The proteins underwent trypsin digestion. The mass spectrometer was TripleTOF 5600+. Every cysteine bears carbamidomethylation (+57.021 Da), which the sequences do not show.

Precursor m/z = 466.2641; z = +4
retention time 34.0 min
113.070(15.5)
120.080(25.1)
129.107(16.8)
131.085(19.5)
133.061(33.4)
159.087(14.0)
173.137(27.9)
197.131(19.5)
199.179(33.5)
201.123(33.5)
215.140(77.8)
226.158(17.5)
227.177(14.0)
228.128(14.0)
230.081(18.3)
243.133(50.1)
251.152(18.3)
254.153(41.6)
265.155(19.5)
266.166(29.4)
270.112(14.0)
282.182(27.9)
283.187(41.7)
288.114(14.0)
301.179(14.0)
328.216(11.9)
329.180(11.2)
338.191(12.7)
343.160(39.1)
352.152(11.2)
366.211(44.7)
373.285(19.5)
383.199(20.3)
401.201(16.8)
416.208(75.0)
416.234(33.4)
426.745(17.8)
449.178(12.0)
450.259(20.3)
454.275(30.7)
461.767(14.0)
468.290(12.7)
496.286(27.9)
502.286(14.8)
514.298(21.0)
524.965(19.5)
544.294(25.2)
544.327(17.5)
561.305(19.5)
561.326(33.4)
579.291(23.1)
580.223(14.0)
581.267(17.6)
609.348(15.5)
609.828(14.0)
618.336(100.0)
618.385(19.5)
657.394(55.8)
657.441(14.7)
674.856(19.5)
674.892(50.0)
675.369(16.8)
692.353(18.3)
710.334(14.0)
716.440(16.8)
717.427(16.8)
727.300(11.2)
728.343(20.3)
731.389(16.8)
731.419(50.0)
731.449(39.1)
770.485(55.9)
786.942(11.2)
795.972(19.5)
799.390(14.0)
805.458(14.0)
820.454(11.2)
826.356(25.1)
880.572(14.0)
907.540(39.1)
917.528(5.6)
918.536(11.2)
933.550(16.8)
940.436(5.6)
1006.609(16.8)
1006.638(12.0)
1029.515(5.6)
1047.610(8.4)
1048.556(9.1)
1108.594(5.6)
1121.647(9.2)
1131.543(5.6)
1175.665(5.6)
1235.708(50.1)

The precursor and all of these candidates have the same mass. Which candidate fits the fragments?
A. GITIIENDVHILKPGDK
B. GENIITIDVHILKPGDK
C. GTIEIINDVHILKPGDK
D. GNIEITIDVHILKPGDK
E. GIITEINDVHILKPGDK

Option C. Matches among the b and y ions: 9 for A, 8 for B, 13 for C, 8 for D and 11 for E.

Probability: 99%
Peak annotations:
416.208	y4
657.394	y6
770.485	y7
907.540	y8
454.275	y8++
1006.609	y9
1121.647	y10
561.326	y10++
618.336	y11++
674.892	y12++
450.259	y12+++
731.419	y13++
401.201	b4
609.828	y11-NH3++
786.942	y14-H2O++
254.153	b3-H2O
383.199	b4-H2O
496.286	b5-H2O
461.767	precursor-H2O++++
270.112	int PGD
343.160	int IND